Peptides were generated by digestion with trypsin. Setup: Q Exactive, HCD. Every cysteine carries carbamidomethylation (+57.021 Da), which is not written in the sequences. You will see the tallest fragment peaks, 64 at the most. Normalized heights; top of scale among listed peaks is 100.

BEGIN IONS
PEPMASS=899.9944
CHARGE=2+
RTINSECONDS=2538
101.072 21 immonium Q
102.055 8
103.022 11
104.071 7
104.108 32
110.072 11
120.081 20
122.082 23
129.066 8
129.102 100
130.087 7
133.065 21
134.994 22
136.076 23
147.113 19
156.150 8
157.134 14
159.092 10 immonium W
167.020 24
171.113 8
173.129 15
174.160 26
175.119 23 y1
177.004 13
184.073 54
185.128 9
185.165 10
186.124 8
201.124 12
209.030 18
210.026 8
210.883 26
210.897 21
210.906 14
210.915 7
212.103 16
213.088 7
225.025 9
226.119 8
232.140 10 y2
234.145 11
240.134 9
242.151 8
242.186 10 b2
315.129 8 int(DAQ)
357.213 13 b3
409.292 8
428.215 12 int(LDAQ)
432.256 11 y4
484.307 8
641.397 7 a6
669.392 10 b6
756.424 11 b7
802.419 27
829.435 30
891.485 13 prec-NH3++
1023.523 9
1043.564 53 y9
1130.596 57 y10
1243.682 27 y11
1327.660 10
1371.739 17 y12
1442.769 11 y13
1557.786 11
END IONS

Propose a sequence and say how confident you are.
KLDAQLSPTWQVTVGR
Confidence in the match: 99%